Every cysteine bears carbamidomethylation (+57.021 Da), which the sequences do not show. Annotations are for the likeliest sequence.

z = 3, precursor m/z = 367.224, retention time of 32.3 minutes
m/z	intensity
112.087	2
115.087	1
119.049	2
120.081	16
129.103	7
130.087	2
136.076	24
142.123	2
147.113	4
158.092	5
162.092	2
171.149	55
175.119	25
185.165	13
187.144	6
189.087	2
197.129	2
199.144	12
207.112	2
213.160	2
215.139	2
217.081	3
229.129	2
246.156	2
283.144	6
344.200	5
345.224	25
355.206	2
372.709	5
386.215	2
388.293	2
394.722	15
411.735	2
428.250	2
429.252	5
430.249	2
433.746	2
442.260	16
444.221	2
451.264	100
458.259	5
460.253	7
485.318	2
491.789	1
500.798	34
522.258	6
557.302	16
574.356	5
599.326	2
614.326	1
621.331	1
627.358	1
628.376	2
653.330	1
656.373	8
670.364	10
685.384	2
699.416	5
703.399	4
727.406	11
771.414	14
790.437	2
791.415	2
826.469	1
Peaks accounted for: 451.264 [y8^2]; 171.149 [a2]; 500.798 [y9^2]; 175.119 [y1]; 345.224 [y3]; 442.260 [y8-H2O^2]; 394.722 [y7^2]; 771.414 [y7-NH3]; 185.165 [internal VL-CO]; 199.144 [b2]; 670.364 [y6-NH3]; 460.253 [y4]; 187.144 [internal LT-CO]; 344.200 [y6^2]; 158.092 [y1-NH3]; 599.326 [y5-NH3]; 246.156 [y2]; 215.139 [internal LT]; 213.160 [internal VL]; 229.129 [y2-NH3]; 197.129 [internal LT-H2O]; 112.087 [immonium R-NH3]; 444.221 [internal TARD]; 491.789 [y9-H2O^2]
Matches:
#1 VVLTARDVAR - 99%
PTMs: none | Formula: C47H86N16O14 | Intensity explained: 68% | Protein: Carbonyl reductase [NADPH] 3 (CBR3, O75828) | Protein's organism: Homo sapiens | Precursor neutral mass: 1098.650 Da

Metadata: The material is from Homo sapiens. Dissociation method: HCD.